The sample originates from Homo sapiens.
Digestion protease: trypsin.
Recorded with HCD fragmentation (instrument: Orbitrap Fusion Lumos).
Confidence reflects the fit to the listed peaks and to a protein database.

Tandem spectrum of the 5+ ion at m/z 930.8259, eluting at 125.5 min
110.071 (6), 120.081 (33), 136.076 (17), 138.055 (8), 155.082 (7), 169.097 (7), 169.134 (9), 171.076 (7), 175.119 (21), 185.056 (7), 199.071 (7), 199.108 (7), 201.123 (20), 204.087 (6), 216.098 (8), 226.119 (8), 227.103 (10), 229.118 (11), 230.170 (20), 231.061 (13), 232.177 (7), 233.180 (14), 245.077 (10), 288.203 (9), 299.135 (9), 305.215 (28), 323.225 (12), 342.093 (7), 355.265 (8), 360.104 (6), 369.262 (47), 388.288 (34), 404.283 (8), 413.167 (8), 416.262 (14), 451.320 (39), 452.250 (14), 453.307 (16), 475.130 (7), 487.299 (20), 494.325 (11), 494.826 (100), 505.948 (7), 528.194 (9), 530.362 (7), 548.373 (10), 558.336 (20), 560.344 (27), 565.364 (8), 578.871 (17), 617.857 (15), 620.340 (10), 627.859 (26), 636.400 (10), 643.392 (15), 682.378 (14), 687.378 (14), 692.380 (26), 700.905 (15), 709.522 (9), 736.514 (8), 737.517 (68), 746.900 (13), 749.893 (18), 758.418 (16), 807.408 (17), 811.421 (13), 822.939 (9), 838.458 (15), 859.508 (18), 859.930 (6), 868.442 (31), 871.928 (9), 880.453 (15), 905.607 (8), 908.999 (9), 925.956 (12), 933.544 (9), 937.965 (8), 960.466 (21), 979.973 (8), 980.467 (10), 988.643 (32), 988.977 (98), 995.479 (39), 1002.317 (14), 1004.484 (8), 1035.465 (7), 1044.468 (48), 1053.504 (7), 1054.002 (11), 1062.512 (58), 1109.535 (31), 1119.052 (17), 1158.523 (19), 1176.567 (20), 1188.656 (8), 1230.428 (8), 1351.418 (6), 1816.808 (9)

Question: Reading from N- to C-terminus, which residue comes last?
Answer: The residue is arginine (R).

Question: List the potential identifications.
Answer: {"(+304.21)-K(+304.21)PAT(+79.97)PAEDDEDDDIDLFGS(+79.97)DNEEEDK(+304.21)EAAQLR": 0.99}

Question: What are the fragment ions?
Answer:
ion	m/z
y1	175.119
y2	288.203
y3	416.262
y4	487.299
y5	558.336
y6	687.378
y7²⁺	560.344
y8²⁺	617.857
y9²⁺	682.378
y10²⁺	746.900
y11²⁺	811.421
y12²⁺	868.442
y13²⁺	925.956
b1	737.517
b1²⁺	369.262
b3	905.607
b3²⁺	453.307
b6²⁺	627.859
b7²⁺	692.380
b8²⁺	749.893
b9²⁺	807.408
b10²⁺	871.928
b13²⁺	1044.468
b15²⁺	1158.523
y12-NH3²⁺	859.930
y14-H3PO4²⁺	960.466
y15-H3PO4²⁺	988.977
y16-H3PO4²⁺	1062.512
y17-H3PO4²⁺	1119.052
y18-H3PO4²⁺	1176.567
b4-H3PO4	988.643
b4-H3PO4²⁺	494.826
b6-H3PO4²⁺	578.871
b7-H3PO4²⁺	643.392
b8-H3PO4²⁺	700.905
b9-H3PO4²⁺	758.418
b10-H3PO4²⁺	822.939
b11-H3PO4²⁺	880.453
b12-H3PO4²⁺	937.965
b13-H3PO4²⁺	995.479
b13-H2O²⁺	1035.465
b15-H3PO4²⁺	1109.535
a1	709.522
int(PA)	169.097
int(DI-CO)	201.123
int(DI)	229.118
int(DD)	231.061
int(ED)	245.077
int(EDD-H2O)	342.093
int(EDD)	360.104
int(PAED)	413.167
int(DDED)	475.130
int(PAEDD)	528.194
imm. F	120.081
cleaved tag	305.215

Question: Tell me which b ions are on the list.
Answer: b1, b3, b6, b7, b8, b9, b10, b13 and b15.